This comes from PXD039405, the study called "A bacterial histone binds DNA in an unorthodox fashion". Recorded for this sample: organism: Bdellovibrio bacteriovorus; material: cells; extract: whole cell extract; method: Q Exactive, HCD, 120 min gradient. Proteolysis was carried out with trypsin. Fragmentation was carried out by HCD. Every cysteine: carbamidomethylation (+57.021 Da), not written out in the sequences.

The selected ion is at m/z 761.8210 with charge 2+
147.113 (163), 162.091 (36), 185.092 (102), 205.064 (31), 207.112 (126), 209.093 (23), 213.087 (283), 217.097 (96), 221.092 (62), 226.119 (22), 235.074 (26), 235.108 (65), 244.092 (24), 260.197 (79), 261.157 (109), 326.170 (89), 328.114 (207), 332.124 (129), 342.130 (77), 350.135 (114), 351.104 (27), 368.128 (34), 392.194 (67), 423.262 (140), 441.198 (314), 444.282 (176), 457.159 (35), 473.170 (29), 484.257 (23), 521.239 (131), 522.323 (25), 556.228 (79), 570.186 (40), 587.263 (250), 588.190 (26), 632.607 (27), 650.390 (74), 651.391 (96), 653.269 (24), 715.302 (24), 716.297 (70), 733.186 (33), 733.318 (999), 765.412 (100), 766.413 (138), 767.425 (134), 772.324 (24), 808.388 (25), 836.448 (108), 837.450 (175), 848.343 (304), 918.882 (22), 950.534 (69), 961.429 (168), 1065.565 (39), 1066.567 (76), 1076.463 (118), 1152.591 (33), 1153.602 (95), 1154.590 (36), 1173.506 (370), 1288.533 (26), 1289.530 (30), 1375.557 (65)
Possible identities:
#1 FSDPDLDPDEMNK: 0.99
Chemical formula: C64H95N15O26S
Monoisotopic mass: 1521.6293 Da
Precursor mass error: -1.2 ppm
Explained intensity: 68%
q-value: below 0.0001
Protein match: Energy-dependent translational throttle protein EttA (ettA, A0A1Z3NA05)
Position in protein: 112-124
Species: Bdellovibrio bacteriovorus
Order not shown by the fragments: P8-D9
Assigned peaks: 147.113 = y1, 261.157 = y2, 392.194 = y3, 521.239 = y4, 733.318 = y6, 848.343 = y7, 961.429 = y8, 1076.463 = y9, 1173.506 = y10, 587.263 = y10^2, 1288.533 = y11, 1375.557 = y12, 235.108 = b2, 350.135 = b3, 715.302 = y6-18, 716.297 = y6-17, 217.097 = b2-18, 332.124 = b3-18, 772.324 = b7-18, 207.112 = a2, 185.092 = internal DP-28, 213.087 = internal DP, 326.170 = internal PDL, 328.114 = internal DPD, 342.130 = internal PDE, 441.198 = internal DPDL, 457.159 = internal DPDE, 473.170 = internal PDEM, 1289.530 = y11 isotope